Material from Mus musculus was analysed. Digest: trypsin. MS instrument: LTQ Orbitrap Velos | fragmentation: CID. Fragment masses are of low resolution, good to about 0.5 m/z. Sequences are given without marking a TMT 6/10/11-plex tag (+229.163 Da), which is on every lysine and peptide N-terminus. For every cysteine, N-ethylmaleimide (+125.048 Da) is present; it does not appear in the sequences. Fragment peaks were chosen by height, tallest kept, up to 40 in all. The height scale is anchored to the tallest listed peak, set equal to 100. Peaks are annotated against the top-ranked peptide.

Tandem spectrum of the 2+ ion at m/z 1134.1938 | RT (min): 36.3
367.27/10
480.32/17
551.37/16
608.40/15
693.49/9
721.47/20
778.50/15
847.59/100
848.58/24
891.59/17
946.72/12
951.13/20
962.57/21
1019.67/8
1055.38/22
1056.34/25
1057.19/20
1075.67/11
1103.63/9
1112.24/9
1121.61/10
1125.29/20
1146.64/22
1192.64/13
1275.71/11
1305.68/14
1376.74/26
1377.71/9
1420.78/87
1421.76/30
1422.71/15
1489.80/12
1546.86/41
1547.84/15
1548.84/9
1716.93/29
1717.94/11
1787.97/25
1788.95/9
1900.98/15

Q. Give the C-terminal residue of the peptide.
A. Lysine, written K.

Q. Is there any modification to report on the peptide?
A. No, nothing to report.

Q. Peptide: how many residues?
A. Its length is 15 residues.

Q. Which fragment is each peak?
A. [(847.59, "y3"), (1420.78, "b12"), (1546.86, "y10"), (1421.76, "b12 isotope"), (1716.93, "y12"), (1376.74, "y8"), (1787.97, "y13"), (848.58, "y3 isotope"), (1146.64, "y6"), (962.57, "y4"), (951.13, "y14++"), (721.47, "b5"), (1125.29, "precursor-H2O++"), (891.59, "b7"), (480.32, "b2"), (551.37, "b3"), (778.50, "b6"), (1900.98, "y14"), (1547.84, "y10 isotope"), (608.40, "b4"), (1305.68, "b11"), (1192.64, "b10"), (1489.80, "y9"), (946.72, "b14++"), (1275.71, "y7"), (1075.67, "y5"), (1717.94, "y12 isotope"), (1121.61, "b9"), (367.27, "b1"), (1377.71, "y8 isotope"), (693.49, "a5"), (1788.95, "y13 isotope"), (1103.63, "b9-H2O")]

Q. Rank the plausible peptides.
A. HLAGLGLTEAIDKNK, very high, 99%

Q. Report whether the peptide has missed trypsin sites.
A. 1 skipped, after K13.